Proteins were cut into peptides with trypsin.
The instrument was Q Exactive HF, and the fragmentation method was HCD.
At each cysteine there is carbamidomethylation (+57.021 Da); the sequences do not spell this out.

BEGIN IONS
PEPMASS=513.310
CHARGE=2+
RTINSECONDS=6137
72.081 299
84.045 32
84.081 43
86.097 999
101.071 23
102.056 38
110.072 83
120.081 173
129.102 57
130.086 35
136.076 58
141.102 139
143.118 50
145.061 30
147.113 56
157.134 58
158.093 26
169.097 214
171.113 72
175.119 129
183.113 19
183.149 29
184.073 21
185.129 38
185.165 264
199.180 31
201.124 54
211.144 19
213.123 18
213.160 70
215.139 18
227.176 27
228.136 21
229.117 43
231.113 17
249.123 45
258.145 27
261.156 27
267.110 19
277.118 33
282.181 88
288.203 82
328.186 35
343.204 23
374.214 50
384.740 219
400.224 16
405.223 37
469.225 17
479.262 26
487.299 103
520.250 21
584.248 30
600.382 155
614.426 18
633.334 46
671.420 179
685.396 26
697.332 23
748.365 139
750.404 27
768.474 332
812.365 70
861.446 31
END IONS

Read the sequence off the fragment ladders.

Precursor (2+) at m/z 513.310: neutral mass 1024.605 Da.

y series from the C-terminal end, starting value H2O + H+ (19.018):
y1 175.119: +156.101 = R
y3 374.214: +199.095 = a gap, perhaps A + Q
y4 487.299: +113.085 = L/I
y5 600.382: +113.083 = L/I
y6 671.420: +71.038 = A
y7 768.474: +97.054 = P
Intact peptide (MH+) less the final y ion: 257.14 = a gap, perhaps E + K, or R + T

b series from the N-terminal end, starting value H+ (1.007):
b2 145.061: +144.054 = a gap, perhaps G + S
b3 258.145: +113.084 = L/I

These steps get as far as <gap 144.054>LPALL<gap 199.095>R, leaving the gaps open. L = Leu or Ile.

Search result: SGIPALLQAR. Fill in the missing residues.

144.054: SG, 144.053 by calculation
199.095: QA, 199.096 by calculation
Calculated mass 1024.603 Da; observed 1024.605 Da.

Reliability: high, 99%
Annotated peaks:
- y(1), 175.119
- y(3), 374.214
- y(4), 487.299
- y(5), 600.382
- y(6), 671.420
- y(7), 768.474
- y(7)++, 384.740
- b(2), 145.061
- b(3), 258.145
- y(1)-NH3, 158.093
- internal PA-CO, 141.102
- internal GI-CO, 143.118
- internal AL-CO, 157.134
- internal PA, 169.097
- internal GI, 171.113
- internal IP-CO, 183.149
- internal AL, 185.129
- internal LL-CO, 199.180
- internal IP, 211.144
- internal LL, 227.176
- internal IPA, 282.181
- imm(Q-NH3), 84.045
- imm(L/I), 86.097
- imm(Q), 101.071